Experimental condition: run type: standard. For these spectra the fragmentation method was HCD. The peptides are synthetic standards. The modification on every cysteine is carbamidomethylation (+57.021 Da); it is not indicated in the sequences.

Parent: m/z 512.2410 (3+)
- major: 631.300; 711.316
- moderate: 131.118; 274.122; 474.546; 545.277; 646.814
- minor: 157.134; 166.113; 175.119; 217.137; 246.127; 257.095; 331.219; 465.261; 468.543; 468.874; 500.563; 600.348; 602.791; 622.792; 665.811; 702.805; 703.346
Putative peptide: LCGDCGLAVEERR (prob. 99%)
Share of listed intensity explained: 85%
Observed mass: 1533.701 Da
Ions assigned:
175.119 → y1
331.219 → y2
166.113 → y2^2
465.261 → y8^2
545.277 → y9^2
602.791 → y10^2
631.300 → y11^2
711.316 → y12^2
474.546 → y12^3
274.122 → b2
622.792 → y11-NH3^2
702.805 → y12-NH3^2
246.127 → a2